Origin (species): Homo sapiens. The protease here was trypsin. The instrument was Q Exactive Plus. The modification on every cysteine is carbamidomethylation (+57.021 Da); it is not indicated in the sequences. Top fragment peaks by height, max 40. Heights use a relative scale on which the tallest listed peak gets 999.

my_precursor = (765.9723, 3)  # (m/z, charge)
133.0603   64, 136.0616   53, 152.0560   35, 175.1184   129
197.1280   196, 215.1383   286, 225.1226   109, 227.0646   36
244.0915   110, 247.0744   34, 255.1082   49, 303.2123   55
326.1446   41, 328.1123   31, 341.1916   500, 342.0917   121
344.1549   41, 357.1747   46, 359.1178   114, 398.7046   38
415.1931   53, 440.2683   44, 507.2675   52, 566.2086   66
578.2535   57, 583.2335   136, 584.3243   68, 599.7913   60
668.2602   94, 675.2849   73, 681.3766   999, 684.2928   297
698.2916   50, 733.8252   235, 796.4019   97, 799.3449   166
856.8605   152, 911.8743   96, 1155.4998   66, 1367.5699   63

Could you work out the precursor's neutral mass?
2294.895 Da, found by subtracting 1.00728 from the m/z and multiplying the difference by 3.

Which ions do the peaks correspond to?
| m/z | ion |
|---|---|
| 175.1184 | y1 |
| 215.1383 | a2 |
| 225.1226 | b2-H2O |
| 244.0915 | DQ internal |
| 247.0744 | DM internal |
| 303.2123 | y2 |
| 328.1123 | DDP internal |
| 341.1916 | y6++ |
| 357.1747 | LDQ internal |
| 359.1178 | DQD internal |
| 398.7046 | y7++ |
| 440.2683 | y3 |
| 507.2675 | PGSHK internal |
| 578.2535 | y10++ |
| 583.2335 | b5-H2O |
| 584.3243 | y5 |
| 681.3766 | y6 |
| 684.2928 | y12-H3PO4++ |
| 733.8252 | y13-H3PO4++ |
| 796.4019 | y7 |
| 799.3449 | y14-H3PO4++ |
| 856.8605 | y15-H3PO4++ |
| 1155.4998 | y10 |
| 1367.5699 | y12-H3PO4 |

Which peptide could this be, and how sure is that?
1. ELDQDMVT[+79.9663]EDEDDPGSHKR (0.99)